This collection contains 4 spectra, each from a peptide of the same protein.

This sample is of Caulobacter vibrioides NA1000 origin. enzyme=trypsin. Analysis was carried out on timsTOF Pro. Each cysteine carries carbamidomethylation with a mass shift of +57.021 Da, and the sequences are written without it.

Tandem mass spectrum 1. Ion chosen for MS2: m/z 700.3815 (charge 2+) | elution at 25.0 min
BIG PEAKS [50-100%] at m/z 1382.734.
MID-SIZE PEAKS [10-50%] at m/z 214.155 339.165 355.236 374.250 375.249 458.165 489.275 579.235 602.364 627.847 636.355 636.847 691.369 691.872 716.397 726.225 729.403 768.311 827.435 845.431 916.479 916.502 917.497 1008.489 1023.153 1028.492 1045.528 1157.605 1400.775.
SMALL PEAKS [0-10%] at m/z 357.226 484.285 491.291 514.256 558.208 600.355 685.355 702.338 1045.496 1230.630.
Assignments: 214.155 is a2 | 355.236 is b3 | 357.226 is y3-NH3 | 374.250 is y3 | 484.285 is b4 | 489.275 is y4 | 514.256 is y9-H2O(2+) | 602.364 is y5 | 627.847 is y11-NH3(2+) | 636.355 is y11(2+) | 691.369 is precursor-H2O(2+) | 691.872 is precursor-NH3(2+) | 716.397 is y6 | 827.435 is y7-H2O | 845.431 is y7 | 916.479 is y8 | 1008.489 is b9-H2O | 1028.492 is y9-NH3 | 1045.528 is y9
Plausible peptides:
  QLIEAENIDAKR (confident, 99%)

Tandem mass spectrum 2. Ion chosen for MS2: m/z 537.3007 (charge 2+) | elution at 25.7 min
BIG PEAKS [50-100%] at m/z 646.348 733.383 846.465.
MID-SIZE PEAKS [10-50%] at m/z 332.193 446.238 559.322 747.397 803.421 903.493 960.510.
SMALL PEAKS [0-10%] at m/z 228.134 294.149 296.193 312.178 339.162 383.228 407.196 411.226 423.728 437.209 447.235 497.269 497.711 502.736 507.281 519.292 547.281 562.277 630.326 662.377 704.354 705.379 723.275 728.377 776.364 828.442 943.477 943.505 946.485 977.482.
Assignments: 228.134 is b3 | 446.238 is y4 | 646.348 is y6 | 733.383 is y7 | 828.442 is b9 | 846.465 is y8 | 903.493 is y9 | 943.477 is y10-NH3 | 960.510 is y10
Plausible peptides:
  LGGISTVEAAR (confident, 99%)

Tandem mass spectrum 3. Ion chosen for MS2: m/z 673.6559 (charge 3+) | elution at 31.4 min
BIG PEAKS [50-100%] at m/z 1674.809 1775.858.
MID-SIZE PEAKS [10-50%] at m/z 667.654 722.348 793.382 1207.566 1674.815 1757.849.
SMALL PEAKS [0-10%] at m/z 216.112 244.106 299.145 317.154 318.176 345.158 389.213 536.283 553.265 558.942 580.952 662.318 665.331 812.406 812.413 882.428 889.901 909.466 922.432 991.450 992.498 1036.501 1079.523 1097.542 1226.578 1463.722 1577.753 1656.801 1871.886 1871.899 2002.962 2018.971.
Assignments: 216.112 is a2 | 244.106 is b2 | 318.176 is y3 | 345.158 is b3 | 389.213 is y4 | 536.283 is y5 | 558.942 is y16(3+) | 665.331 is y6 | 667.654 is precursor-H2O(3+) | 722.348 is y7 | 793.382 is y8 | 812.406 is b7 | 909.466 is b8 | 922.432 is y9 | 991.450 is y10-H2O | 992.498 is b9-H2O | 1079.523 is b10-H2O | 1097.542 is b10 | 1207.566 is y12 | 1226.578 is b11 | 1577.753 is y15 | 1656.801 is y16-H2O | 1674.809 is y16 | 1757.849 is y17-H2O | 1775.858 is y17 | 2018.971 is precursor
Plausible peptides:
  GWTPDRVPTSEAGEFANGK (confident, 99%)

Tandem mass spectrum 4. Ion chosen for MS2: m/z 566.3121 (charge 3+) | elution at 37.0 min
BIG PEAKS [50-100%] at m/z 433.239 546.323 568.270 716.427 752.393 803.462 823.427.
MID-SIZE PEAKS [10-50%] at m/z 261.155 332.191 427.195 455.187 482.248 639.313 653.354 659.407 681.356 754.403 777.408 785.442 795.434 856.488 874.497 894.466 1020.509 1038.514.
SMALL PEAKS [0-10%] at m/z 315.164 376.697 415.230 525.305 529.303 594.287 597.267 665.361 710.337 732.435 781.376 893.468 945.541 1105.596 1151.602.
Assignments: 261.155 is y2 | 315.164 is y3-NH3 | 332.191 is y3 | 376.697 is b7(2+) | 415.230 is y4-H2O | 427.195 is a4 | 433.239 is y4 | 455.187 is b4 | 482.248 is b10-H2O(2+) | 546.323 is y5 | 568.270 is b5 | 659.407 is y6 | 681.356 is b6 | 716.427 is y7 | 752.393 is b7 | 785.442 is y8-H2O | 795.434 is a8 | 803.462 is y8 | 823.427 is b8 | 856.488 is y9-H2O | 874.497 is y9 | 894.466 is b9 | 945.541 is y10 | 1020.509 is b11-H2O | 1038.514 is b11 | 1151.602 is b12
Plausible peptides:
  STEHILAAASGLITANK (confident, 99%)

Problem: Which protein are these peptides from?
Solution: DNA 3'-5' helicase (uvrD, A0A0H3C7U0).

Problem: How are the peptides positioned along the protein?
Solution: QLIEAENIDAKR (159-170), GWTPDRVPTSEAGEFANGK (187-205), STEHILAAASGLITANK (321-337), LGGISTVEAAR (468-478).

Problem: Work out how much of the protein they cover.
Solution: Out of 805 residues, 59; that is 7%.